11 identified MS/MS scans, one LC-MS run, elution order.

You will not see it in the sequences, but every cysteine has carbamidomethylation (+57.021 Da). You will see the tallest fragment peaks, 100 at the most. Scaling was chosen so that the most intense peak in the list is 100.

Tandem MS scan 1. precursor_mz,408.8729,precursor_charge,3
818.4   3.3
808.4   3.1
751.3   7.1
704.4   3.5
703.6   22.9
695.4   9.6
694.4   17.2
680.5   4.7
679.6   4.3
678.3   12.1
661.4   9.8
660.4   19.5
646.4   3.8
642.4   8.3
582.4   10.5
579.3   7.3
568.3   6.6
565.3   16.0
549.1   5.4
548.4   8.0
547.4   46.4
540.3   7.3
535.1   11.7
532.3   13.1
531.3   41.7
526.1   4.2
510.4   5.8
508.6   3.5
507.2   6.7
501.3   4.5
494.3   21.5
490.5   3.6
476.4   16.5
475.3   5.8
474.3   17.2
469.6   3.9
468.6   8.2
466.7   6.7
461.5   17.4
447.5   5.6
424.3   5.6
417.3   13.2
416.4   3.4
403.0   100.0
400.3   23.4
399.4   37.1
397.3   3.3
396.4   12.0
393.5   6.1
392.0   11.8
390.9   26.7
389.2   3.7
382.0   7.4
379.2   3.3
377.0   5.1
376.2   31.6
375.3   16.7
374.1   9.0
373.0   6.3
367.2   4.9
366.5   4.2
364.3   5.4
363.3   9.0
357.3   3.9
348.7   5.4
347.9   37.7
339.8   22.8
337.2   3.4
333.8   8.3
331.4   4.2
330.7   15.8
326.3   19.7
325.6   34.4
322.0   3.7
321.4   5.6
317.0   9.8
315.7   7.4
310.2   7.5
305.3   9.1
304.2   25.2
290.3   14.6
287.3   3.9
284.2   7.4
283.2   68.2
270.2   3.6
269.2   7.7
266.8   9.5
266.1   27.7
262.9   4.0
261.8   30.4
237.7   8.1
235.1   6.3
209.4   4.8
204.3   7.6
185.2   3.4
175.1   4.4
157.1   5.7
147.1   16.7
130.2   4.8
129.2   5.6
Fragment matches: 403.0 [prec-H2O+++], 283.2 [b5++], 531.3 [y5+], 347.9 [b6++], 376.2 [b7++], 266.1 [y5++], 304.2 [y2+], 494.3 [b4+], 660.4 [y6+], 461.5 [b9++], 694.4 [b6+], 474.3 [y4+], 565.3 [b5+], 330.7 [y6++], 417.3 [y3+], 532.3 [y5+ M+1], 661.4 [y6+ M+1], 695.4 [b6+ M+1], 237.7 [y4++], 751.3 [b7+], 157.1 [y1-H2O+], 175.1 [y1+], 808.4 [b8+]
Ranked matches:
* KFM(+15.99)AAEGGIER (99%)
Elemental formula: C52H85N15O17S; Calculated mass: 1223.5969 Da; Precursor mass error: +0.0 ppm; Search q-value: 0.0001

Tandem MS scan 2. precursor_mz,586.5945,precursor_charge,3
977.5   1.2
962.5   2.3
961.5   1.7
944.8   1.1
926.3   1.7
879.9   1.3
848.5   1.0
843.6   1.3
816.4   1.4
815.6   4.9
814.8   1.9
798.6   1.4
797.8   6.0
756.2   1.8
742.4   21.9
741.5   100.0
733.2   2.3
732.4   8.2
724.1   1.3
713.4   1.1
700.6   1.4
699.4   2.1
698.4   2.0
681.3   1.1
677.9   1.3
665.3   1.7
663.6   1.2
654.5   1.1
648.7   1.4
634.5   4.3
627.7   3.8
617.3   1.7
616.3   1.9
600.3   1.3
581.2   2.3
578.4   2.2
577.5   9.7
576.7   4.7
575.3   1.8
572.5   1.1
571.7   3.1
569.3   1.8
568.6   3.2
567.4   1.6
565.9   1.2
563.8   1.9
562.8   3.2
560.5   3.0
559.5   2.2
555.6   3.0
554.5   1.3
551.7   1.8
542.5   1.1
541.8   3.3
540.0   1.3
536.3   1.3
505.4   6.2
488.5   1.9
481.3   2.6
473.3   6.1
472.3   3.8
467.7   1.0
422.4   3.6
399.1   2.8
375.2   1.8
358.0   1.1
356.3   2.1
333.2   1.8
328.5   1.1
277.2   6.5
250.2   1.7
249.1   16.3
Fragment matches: 741.5 [y13++], 249.1 [a2+], 732.4 [y13-H2O++], 277.2 [b2+], 505.4 [y5+], 634.5 [y6+], 562.8 [b9++], 481.3 [b8++]
Ranked matches:
* YIGEHMTEYEATGEK (99%)
Elemental formula: C76H112N18O28S; Calculated mass: 1756.7614 Da; Precursor mass error: +0.1 ppm; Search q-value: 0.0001

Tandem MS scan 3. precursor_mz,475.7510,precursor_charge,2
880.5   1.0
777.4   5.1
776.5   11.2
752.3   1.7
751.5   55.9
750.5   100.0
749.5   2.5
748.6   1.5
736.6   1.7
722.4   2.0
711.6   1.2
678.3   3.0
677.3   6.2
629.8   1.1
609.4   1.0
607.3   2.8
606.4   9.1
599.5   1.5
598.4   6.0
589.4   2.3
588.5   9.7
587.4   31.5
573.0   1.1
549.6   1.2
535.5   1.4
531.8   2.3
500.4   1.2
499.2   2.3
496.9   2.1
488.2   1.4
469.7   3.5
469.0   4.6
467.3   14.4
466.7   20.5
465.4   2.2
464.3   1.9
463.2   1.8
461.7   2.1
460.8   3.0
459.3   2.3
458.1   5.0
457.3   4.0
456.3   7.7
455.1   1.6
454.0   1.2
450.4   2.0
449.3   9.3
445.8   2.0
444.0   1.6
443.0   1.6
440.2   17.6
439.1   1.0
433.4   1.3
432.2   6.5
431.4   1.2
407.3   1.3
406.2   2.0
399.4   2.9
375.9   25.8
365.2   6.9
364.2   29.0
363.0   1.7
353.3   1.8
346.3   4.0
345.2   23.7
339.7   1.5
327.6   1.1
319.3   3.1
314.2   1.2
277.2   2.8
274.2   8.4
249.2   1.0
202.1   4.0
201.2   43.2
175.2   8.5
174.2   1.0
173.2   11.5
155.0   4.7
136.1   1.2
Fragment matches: 750.5 [y6+], 751.5 [y6+ M+1], 201.2 [b2+], 587.4 [y5+], 364.2 [b3+], 375.9 [y6++], 345.2 [y3+], 466.7 [prec-H2O++], 440.2 [y7++], 173.2 [a2+], 776.5 [b7+], 588.5 [y5+ M+1], 449.3 [a4+], 606.4 [b5+], 175.2 [y1+], 274.2 [y2+], 456.3 [y4-H2O+], 365.2 [b3+ M+1], 677.3 [b6+], 777.4 [b7+ M+1], 678.3 [b6+ M+1], 607.3 [b5+ M+1]
Ranked matches:
* AEYLEAVR (99%)
Elemental formula: C42H67N11O14; Calculated mass: 949.4869 Da; Precursor mass error: +0.6 ppm; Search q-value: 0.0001

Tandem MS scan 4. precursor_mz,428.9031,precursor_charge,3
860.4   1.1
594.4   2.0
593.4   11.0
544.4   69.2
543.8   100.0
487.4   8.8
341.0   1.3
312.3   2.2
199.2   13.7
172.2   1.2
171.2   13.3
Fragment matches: 543.8 [y9++], 199.2 [b2+], 171.2 [a2+], 593.4 [y10++], 487.4 [y8++], 312.3 [b3+], 860.4 [y7+]
Ranked matches:
* VVLLFGEQHDK (90%)
Elemental formula: C59H93N15O17; Calculated mass: 1283.6874 Da; Precursor mass error: +0.1 ppm; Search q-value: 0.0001

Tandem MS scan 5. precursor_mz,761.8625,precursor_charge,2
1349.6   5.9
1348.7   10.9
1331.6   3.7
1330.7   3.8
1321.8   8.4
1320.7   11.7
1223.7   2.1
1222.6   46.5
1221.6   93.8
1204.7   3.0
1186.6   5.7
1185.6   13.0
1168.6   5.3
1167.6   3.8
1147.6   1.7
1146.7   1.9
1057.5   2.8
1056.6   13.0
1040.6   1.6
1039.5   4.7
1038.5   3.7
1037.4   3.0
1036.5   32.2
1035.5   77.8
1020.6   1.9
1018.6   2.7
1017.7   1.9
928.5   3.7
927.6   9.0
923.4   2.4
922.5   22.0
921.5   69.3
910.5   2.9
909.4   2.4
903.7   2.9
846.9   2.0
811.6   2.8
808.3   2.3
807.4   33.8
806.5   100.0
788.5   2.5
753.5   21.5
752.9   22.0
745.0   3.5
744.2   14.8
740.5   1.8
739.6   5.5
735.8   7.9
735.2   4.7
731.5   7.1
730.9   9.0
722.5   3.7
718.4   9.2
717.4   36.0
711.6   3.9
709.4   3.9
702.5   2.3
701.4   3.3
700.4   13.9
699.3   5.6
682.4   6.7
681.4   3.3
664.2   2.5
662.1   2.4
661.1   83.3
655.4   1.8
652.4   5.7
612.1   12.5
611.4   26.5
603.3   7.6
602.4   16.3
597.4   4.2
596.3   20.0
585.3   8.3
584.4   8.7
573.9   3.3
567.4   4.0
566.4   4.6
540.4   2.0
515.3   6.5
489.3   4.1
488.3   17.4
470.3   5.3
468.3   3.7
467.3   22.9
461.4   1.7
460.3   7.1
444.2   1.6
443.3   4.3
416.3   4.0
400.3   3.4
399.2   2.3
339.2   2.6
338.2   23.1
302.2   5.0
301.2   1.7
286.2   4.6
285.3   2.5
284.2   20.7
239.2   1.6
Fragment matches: 806.5 [y6+], 1221.6 [y9+], 661.1 [y10++], 1035.5 [y8+], 921.5 [y7+], 1222.6 [y9+ M+1], 717.4 [b6+], 807.4 [y6+ M+1], 1036.5 [y8+ M+1], 611.4 [y9++], 338.2 [y2+], 467.3 [y3+], 922.5 [y7+ M+1], 752.9 [prec-H2O++], 284.2 [b3-H2O+], 596.3 [y4+], 488.3 [b4+], 602.4 [b5+], 700.4 [b6-NH3+], 1056.6 [b9+], 1185.6 [b10+], 1320.7 [y10+], 1348.7 [b11+], 718.4 [b6+ M+1], 927.6 [b8+], 584.4 [b5-H2O+], 1321.8 [y10+ M+1], 603.3 [b5+ M+1], 460.3 [a4+], 1349.6 [b11+ M+1], 1186.6 [b10+ M+1], 699.3 [b6-H2O+], 470.3 [b4-H2O+], 1168.6 [b10-NH3+], 302.2 [b3+], 1039.5 [b9-NH3+], 597.4 [y4+ M+1], 489.3 [b4+ M+1], 709.4 [y5+], 1330.7 [b11-H2O+], 1167.6 [b10-H2O+], 1038.5 [b9-H2O+], 928.5 [b8+ M+1], 468.3 [y3+ M+1], 701.4 [b6-NH3+ M+1], 1204.7 [y9-NH3+], 910.5 [b8-NH3+], 1057.5 [b9+ M+1], 1018.6 [y8-NH3+], 788.5 [y6-H2O+], 909.4 [b8-H2O+], 1040.6 [b9-NH3+ M+1]
Ranked matches:
* TTVWNDPIEEYR (99%)
Elemental formula: C68H99N17O23; Calculated mass: 1521.7100 Da; Precursor mass error: +0.3 ppm; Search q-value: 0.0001

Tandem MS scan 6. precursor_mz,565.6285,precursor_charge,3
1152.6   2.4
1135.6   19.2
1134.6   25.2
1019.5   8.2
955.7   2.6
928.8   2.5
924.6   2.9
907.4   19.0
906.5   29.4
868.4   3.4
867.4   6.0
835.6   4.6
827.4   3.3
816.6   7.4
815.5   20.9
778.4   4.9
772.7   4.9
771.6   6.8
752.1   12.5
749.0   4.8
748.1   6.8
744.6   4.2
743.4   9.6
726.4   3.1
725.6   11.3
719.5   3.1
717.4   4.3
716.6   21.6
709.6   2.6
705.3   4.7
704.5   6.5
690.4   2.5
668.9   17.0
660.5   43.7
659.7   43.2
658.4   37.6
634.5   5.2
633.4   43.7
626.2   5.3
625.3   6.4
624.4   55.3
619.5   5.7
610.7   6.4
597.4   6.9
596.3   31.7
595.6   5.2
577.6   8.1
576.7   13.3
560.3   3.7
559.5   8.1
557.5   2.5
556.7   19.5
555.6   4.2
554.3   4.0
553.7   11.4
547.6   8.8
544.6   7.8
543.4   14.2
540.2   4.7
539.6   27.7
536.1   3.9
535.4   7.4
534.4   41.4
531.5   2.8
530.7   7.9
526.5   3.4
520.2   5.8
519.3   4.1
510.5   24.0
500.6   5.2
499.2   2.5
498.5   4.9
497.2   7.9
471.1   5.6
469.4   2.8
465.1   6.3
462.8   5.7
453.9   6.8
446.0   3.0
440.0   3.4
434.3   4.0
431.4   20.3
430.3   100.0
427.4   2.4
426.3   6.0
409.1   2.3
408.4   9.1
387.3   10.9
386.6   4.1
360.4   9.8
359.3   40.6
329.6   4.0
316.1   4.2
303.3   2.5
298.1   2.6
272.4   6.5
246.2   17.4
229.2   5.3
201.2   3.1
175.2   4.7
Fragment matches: 430.3 [y4+], 624.4 [b12-H2O++], 633.4 [b12++], 359.3 [y3+], 658.4 [y6+], 906.5 [b9-H2O+], 1134.6 [b11-H2O+], 510.5 [b10-H2O++], 716.6 [b14-H2O++], 431.4 [y4+ M+1], 1135.6 [b11-H2O+ M+1], 907.4 [b9-H2O+ M+1], 246.2 [y2+], 668.9 [b13++], 543.4 [y5+], 576.7 [b11++], 752.1 [b15-H2O++], 725.6 [b14++], 360.4 [y3+ M+1], 1019.5 [b10-H2O+], 748.1 [y14++], 771.6 [y7+], 462.8 [b9++], 229.2 [y2-NH3+], 175.2 [y1+], 540.2 [b5-H2O+], 316.1 [b3+], 519.3 [b10++], 201.2 [b2+], 924.6 [b9+], 298.1 [b3-H2O+], 690.4 [y13++], 1152.6 [b11+]
Ranked matches:
* EADELSHAALDIALAR (99%)
Elemental formula: C72H119N21O26; Calculated mass: 1693.8635 Da; Precursor mass error: +0.1 ppm; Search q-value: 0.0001

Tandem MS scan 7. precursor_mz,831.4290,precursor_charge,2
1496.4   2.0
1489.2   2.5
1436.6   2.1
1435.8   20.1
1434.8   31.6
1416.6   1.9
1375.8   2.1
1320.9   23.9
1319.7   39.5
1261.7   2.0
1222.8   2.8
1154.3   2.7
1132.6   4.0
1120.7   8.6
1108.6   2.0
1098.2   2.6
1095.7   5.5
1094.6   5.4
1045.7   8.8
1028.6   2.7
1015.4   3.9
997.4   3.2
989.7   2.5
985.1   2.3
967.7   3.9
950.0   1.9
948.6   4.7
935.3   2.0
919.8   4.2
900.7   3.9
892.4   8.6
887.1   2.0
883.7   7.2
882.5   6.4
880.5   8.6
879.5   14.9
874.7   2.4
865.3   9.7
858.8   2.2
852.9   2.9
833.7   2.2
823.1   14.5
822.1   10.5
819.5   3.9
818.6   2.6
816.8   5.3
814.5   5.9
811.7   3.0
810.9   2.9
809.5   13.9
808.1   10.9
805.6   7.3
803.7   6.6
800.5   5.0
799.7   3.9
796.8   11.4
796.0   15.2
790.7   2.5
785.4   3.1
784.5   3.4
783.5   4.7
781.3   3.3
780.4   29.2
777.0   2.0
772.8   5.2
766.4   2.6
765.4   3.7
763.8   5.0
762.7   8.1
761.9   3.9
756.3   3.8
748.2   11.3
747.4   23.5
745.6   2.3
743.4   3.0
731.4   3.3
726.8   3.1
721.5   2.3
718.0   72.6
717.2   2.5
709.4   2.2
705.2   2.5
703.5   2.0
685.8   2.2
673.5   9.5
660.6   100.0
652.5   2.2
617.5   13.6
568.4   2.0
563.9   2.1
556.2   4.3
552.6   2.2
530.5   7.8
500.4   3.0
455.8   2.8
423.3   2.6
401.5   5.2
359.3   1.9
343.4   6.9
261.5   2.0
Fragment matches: 660.6 [y11++], 718.0 [y12++], 1319.7 [y11+], 1434.8 [y12+], 780.4 [y6+], 1320.9 [y11+ M+1], 1435.8 [y12+ M+1], 879.5 [y7+], 617.5 [y5+], 865.3 [b8-NH3+], 1045.7 [b9+], 880.5 [y7+ M+1], 530.5 [y4+], 343.4 [b3+], 882.5 [b8+], 1094.6 [y9+], 401.5 [y3+], 783.5 [b7+], 1132.6 [b10+], 765.4 [b7-H2O+], 781.3 [y6+ M+1], 1222.8 [y10+], 1028.6 [b9-NH3+], 423.3 [b4-NH3+], 989.7 [y8-H2O+], 1261.7 [b11+], 568.4 [b5+]
Ranked matches:
* NIDPQSQVYSELLR (99%)
Elemental formula: C72H116N20O25; Calculated mass: 1660.8420 Da; Precursor mass error: +0.8 ppm; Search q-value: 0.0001

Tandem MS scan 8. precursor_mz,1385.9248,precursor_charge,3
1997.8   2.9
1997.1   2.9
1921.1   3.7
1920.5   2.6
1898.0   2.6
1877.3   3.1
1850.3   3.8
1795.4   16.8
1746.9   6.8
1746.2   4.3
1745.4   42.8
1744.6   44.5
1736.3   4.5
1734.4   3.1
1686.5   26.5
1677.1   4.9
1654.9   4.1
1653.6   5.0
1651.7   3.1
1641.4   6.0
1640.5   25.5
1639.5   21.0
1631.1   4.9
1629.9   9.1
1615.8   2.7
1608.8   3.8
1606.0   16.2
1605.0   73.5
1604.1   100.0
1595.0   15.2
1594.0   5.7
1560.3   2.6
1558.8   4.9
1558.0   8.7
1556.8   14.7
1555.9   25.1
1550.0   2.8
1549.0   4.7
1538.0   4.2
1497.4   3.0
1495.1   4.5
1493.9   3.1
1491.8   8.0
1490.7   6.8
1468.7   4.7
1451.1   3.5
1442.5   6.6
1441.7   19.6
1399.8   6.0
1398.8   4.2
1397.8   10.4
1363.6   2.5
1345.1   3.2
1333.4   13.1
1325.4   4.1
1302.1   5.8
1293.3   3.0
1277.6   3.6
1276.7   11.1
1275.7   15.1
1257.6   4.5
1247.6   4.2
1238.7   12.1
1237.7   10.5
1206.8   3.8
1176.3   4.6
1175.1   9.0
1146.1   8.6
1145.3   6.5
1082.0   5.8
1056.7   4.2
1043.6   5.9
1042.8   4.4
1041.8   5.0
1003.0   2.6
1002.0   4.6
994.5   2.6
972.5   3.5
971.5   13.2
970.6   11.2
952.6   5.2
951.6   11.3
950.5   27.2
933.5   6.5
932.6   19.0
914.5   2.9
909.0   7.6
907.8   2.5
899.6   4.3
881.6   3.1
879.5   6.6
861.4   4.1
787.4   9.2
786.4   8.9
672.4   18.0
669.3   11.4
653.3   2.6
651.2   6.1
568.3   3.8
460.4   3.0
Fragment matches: 1604.1 [y29++], 1744.6 [y32++], 950.5 [b9+], 1555.9 [y15+], 1639.5 [y30++], 932.6 [b9-H2O+], 672.4 [y6+], 1275.7 [b12+ or y23++], 1556.8 [y15+ M+1], 1333.4 [y24++], 669.3 [b6+], 951.6 [b9+ M+1], 970.6 [y9+], 1237.7 [y12+], 1397.8 [y13+ or y25++], 786.4 [y7+], 1491.8 [b14+], 1490.7 [y27++], 879.5 [b8+], 1145.3 [y21++], 933.5 [b9-H2O+ M+1], 899.6 [y8+], 1654.9 [y16+], 861.4 [b8-H2O+], 568.3 [b5+], 881.6 [y8-H2O+], 460.4 [y4+]
Ranked matches:
* EGMSYTPLAPEVSEDCTQCGECVSACPVAAINPDDPTK (99%)
Elemental formula: C170H267N45O66S5; Calculated mass: 4154.7523 Da; Precursor mass error: +0.1 ppm; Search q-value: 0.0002

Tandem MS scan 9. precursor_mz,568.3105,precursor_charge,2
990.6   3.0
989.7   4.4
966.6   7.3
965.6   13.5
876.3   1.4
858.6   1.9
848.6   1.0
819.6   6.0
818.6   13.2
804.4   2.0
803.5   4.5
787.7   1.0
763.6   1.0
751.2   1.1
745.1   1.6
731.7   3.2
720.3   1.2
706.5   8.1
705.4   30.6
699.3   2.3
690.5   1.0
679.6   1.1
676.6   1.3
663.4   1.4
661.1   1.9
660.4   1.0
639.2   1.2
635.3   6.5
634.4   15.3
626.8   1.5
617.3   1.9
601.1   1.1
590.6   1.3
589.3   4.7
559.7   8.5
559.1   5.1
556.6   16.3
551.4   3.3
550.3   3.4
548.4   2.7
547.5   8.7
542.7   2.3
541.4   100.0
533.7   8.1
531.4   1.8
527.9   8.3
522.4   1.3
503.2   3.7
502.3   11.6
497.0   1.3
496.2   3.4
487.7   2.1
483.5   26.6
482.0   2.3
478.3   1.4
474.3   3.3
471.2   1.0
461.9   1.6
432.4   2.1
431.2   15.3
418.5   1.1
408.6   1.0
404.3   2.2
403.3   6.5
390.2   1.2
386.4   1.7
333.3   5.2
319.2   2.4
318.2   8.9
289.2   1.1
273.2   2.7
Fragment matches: 705.4 [y6+], 483.5 [y8++], 431.2 [b4+], 634.4 [y5+], 965.6 [y8+], 818.6 [y7+], 502.3 [b5+], 318.2 [b3+], 547.5 [y4+], 559.7 [prec-H2O++], 706.5 [y6+ M+1], 966.6 [y8+ M+1], 403.3 [a4+], 635.3 [y5+ M+1], 819.6 [y7+ M+1], 333.3 [y2+], 589.3 [b6+], 803.5 [b8+], 989.7 [b9+], 503.2 [b5+ M+1], 990.6 [b9+ M+1], 548.4 [y4+ M+1], 804.4 [b8+ M+1]
Ranked matches:
* GIFIASDVWK (99%)
Elemental formula: C55H82N12O14; Calculated mass: 1134.6073 Da; Precursor mass error: -0.8 ppm; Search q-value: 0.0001

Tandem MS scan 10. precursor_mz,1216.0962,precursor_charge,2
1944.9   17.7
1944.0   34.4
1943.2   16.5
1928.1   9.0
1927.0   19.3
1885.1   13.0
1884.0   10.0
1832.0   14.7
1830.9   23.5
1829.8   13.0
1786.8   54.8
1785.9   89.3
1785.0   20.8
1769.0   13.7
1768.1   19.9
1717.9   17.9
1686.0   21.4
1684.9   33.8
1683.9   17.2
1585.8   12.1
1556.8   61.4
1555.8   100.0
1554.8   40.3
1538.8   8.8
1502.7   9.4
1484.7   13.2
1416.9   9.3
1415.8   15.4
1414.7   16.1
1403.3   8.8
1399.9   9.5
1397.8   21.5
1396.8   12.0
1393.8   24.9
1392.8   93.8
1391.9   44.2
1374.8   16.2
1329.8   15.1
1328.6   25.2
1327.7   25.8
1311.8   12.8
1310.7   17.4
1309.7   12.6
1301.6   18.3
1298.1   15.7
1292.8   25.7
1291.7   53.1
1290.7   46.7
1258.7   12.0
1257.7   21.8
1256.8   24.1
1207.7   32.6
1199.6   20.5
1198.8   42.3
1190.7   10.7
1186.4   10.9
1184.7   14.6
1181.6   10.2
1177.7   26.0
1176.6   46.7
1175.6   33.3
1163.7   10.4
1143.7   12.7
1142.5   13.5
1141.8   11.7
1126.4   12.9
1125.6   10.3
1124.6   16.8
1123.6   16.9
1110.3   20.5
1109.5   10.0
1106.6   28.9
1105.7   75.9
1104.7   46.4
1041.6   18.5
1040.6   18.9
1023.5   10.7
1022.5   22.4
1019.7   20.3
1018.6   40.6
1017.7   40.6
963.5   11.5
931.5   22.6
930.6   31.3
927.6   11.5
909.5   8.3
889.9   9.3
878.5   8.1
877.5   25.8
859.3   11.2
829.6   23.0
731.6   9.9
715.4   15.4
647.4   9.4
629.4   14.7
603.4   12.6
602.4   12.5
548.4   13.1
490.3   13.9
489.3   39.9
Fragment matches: 1290.7 [y12+], 1104.7 [y10+], 1391.9 [y13+], 1017.7 [y9+], 1554.8 [y14+], 489.3 [y4+], 1175.6 [y11+], 930.6 [y8+], 877.5 [b8+], 1327.7 [b12+], 1328.6 [b12+ M+1], 829.6 [y7+], 931.5 [y8+ M+1], 1022.5 [b9-H2O+], 1785.0 [y16+], 1040.6 [b9+], 1683.9 [y15+], 1123.6 [b10-H2O+], 1414.7 [b13+], 1415.8 [b13+ M+1], 715.4 [y6+], 629.4 [b6-H2O+], 490.3 [y4+ M+1], 548.4 [b5+], 1885.1 [y17+ M+1], 1829.8 [b17+], 1309.7 [b12-H2O+], 602.4 [y5+], 1396.8 [b13-H2O+], 1023.5 [b9-H2O+ M+1], 1884.0 [y17+], 647.4 [b6+], 878.5 [b8+ M+1]
Ranked matches:
* LTGEFVTEYTDASSTNLLDLNK (99%)
Elemental formula: C106H167N25O40; Calculated mass: 2430.1802 Da; Precursor mass error: -1.0 ppm; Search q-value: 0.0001

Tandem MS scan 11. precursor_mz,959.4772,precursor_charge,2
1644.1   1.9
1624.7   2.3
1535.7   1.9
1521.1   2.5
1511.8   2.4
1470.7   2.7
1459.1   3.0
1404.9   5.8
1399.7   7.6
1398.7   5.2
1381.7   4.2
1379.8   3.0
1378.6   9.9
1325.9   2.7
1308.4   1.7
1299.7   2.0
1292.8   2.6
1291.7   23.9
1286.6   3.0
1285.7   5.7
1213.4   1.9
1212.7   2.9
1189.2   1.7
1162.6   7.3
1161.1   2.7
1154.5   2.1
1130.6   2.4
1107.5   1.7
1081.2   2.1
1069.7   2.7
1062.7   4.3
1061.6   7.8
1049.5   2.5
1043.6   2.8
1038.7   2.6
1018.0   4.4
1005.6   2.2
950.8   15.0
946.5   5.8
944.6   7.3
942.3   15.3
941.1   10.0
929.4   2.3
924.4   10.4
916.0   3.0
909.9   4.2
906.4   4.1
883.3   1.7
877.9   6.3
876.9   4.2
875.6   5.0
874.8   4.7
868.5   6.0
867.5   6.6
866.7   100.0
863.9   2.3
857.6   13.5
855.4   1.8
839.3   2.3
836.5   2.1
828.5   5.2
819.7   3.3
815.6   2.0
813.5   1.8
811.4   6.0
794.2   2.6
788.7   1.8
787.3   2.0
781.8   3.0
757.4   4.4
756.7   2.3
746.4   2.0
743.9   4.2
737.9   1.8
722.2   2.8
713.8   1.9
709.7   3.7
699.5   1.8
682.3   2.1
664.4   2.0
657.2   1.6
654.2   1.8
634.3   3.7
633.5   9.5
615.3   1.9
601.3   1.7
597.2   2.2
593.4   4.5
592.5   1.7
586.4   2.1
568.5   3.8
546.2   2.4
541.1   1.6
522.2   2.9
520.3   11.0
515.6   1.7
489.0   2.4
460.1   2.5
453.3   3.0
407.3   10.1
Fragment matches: 866.7 [y15++], 1291.7 [y11+], 950.8 [prec-H2O++], 857.6 [b8+ or y7-H2O+], 520.3 [y4+], 407.3 [y3+], 633.5 [y5+], 1061.6 [y9+], 1162.6 [y10+], 946.5 [y8+], 1404.9 [y12+], 1285.7 [b12+], 1398.7 [b13+], 875.6 [y7+], 1062.7 [y9+ M+1], 634.3 [y5+ M+1], 1286.6 [b12+ M+1], 1292.8 [y11+ M+1], 1511.8 [b14+], 1154.5 [b11-H2O+]
Ranked matches:
* VSPDDIETDAEILLMTR (99%)
Elemental formula: C81H136N20O31S; Calculated mass: 1916.9401 Da; Precursor mass error: -0.1 ppm; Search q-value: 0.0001

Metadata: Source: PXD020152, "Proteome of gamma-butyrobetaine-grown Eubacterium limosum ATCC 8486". The sample was obtained from Eubacterium limosum. The sample: strain: ATCC 8486; genome: CP019962.1; material: cells; treatment: gamma-butyrobetaine as growth substrate; dose: 50 mM; medium: defined anaerobic low salt medium. enzyme=trypsin. Instrument of acquisition: Orbitrap Fusion. Low-resolution MS/MS; allow 0.5 m/z on fragment masses.